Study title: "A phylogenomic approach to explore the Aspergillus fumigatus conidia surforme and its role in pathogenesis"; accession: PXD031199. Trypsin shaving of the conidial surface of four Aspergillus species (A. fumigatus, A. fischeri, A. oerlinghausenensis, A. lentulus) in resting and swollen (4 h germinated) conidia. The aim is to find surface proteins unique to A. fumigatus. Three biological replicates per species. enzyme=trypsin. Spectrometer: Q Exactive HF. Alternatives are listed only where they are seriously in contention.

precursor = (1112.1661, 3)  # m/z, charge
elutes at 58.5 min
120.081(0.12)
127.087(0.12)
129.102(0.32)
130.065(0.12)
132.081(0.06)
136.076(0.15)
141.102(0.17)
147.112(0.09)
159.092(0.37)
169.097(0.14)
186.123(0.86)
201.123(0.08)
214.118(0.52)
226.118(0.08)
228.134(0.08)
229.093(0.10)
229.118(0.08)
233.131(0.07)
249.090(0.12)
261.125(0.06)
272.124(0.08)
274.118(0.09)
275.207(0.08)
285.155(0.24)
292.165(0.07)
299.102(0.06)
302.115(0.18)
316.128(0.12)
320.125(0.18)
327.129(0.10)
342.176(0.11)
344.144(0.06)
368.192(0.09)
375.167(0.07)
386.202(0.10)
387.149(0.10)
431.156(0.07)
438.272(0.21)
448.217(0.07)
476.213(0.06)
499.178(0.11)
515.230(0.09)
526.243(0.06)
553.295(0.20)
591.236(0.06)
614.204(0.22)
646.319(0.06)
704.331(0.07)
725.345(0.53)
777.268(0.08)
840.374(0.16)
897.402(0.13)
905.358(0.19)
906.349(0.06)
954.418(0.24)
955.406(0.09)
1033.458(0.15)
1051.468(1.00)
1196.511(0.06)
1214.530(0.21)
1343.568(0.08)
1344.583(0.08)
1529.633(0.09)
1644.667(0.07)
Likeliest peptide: NVATM[Oxidation]INNLGFDGVDIDWEYPGGN[Deamidated]GDDYKK
Posterior probability: 99%
Runners-up: n/a
Modifications: oxidation on M5 and deamidation on N24 | Molecular formula: C146H212N36O52S | Error: -0.2 ppm | Share of listed intensity explained: 83% | Bond coverage: 17 of 29 | Residues whose order the peaks leave open: N1-V2, M5-I6, N7-I16, G25-D26
Marked peaks: Imm-F 120.081, y1-H2O 129.102, Imm-Y 136.076, y1 147.112, Imm-W 159.092, a2 186.123, DI-CO internal 201.123, b2 214.118, IN internal 228.134, NN internal 229.093, DI internal 229.118, M[Oxidation]I-CO internal 233.131, TM[Oxidation] internal 249.090, M[Oxidation]I internal 261.125, DGV internal 272.124, DW-CO internal 274.118, y2 275.207, b3 285.155, YK internal 292.165, DW internal 302.115, WE internal 316.128, ATM[Oxidation] internal 320.125, PGGN[Deamidated] internal 327.129, INN internal 342.176, DID internal 344.144, b4-H2O 368.192, M[Oxidation]IN internal 375.167, b4 386.202, DGVD internal 387.149, DWE internal 431.156, y3 438.272, TM[Oxidation]IN internal 476.213, PGGN[Deamidated]GD internal 499.178, b5-H2O 515.230, y10^2+ 526.243, y4 553.295, b6 646.319, y6 725.345, y7 840.374, y8 897.402, y9 954.418, y10-H2O 1033.458, y10 1051.468, y11-H2O 1196.511, y11 1214.530, y12 1343.568, y13 1529.633, y14 1644.667